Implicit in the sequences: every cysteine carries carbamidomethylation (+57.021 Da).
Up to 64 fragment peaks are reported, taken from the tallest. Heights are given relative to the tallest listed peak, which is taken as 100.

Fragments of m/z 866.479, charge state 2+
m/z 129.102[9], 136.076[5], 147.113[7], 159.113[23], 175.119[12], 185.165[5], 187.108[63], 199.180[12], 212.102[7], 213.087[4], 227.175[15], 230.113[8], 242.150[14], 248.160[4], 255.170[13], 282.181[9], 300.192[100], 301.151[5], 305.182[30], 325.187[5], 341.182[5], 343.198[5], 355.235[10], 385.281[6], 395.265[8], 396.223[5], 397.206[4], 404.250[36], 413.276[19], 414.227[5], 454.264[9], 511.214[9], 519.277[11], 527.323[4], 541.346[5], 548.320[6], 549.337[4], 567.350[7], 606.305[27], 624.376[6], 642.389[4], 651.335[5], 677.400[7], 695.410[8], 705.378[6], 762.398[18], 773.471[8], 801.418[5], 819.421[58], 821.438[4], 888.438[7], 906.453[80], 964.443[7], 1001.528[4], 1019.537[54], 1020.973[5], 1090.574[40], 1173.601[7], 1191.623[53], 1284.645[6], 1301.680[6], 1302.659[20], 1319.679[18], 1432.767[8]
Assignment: SVLLQTALSGGVSDVGTK 99%
Elemental formula: C74H130N20O27
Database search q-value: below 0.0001
Measured neutral mass: 1730.943 Da
Peak labels:
129.102: y1-H2O
147.113: y1
159.113: a2
187.108: b2
199.180: int(LL-CO)
212.102: int(QT-H2O)
227.175: int(LL)
230.113: int(QT)
242.150: int(LQ)
248.160: y2
282.181: b3-H2O
300.192: b3
301.151: int(QTA)
305.182: y3
325.187: int(LQT-H2O)
343.198: int(LQT)
355.235: int(LLQ)
385.281: a4
395.265: b4-H2O
404.250: y4
413.276: b4
519.277: y5
606.305: y6
624.376: b6-H2O
651.335: y14-H2O(2+)
695.410: b7-H2O
705.378: y7
762.398: y8
801.418: y9-H2O
819.421: y9
888.438: y10-H2O
906.453: y10
1001.528: y11-H2O
1019.537: y11
1090.574: y12
1173.601: y13-H2O
1191.623: y13
1301.680: y14-H2O
1302.659: y14-NH3
1319.679: y14
1432.767: y15

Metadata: Sample: Frankia alni ACN14a. Peptides were produced with trypsin as the protease. Instrument of acquisition: Q Exactive.